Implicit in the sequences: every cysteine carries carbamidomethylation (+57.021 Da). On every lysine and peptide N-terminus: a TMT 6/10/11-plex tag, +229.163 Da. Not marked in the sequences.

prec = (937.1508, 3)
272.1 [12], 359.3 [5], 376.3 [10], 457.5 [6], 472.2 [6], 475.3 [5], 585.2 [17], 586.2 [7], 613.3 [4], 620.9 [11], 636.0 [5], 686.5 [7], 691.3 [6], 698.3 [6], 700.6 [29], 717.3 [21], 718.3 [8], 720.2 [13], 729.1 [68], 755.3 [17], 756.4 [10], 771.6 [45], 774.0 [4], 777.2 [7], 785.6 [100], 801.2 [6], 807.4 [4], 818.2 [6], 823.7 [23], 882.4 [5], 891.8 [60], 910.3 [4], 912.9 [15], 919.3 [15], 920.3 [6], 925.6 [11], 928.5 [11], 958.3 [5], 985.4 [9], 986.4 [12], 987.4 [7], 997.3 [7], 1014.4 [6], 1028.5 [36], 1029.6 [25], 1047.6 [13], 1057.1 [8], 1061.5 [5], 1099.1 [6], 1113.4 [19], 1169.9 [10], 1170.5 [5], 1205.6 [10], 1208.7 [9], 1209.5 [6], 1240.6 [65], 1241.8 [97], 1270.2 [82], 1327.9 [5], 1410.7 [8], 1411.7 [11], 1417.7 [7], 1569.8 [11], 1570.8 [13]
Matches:
1. RESN(deam)TPAPSTQGLPDSWGIIAEPR (prob. 95%)
Modified residues: deamidation on N4
Calculated mass: 2808.4245 Da
Precursor error: +2.1 ppm
Backbone bonds with an ion: 14 of 23
Source protein: Insulin receptor substrate 4 (IRS4, O14654)
Taxon: Homo sapiens
Neutral mass: 2808.431 Da
Residues whose order the peaks leave open: R1-N4, P6-A7, P8-S9, T10-Q11, P14-D15, S16-W17, P23-R24
Fragment matches: 272.1 = y2+, 472.2 = y4+, 585.2 = y5+, 698.3 = y6+, 755.3 = y7+, 1028.5 = y9+, 1240.6 = y11+, 620.9 = y11++, 1410.7 = y13+, 912.9 = y17++, 717.3 = b4+, 359.3 = b4++, 818.2 = b5+, 986.4 = b7+, 1170.5 = b9+, 700.6 = b11++, 729.1 = b12++, 1569.8 = b13+, 785.6 = b13++, 891.8 = b15++, 1113.4 = b19++, 1169.9 = b20++, 1205.6 = b21++, 882.4 = b15-H2O++, 586.2 = y5+ 13C, 718.3 = b4+ 13C, 756.4 = y7+ 13C, 987.4 = b7+ 13C, 1029.6 = y9+ 13C, 1570.8 = b13+ 13C

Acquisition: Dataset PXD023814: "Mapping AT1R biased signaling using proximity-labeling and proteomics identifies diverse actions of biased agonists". This one is from Homo sapiens. Conditions of this sample: material: cells (streptavidin-enriched proximity-labeled proteins); genotype: doxycycline-inducible AT1R-APEX overexpression; extract: biotin-streptavidin enrichment; method: TMT multiplexed labeling, Orbitrap. Cleaved with trypsin. Method used for fragmentation: CID. Fragment tolerance: 0.5 m/z.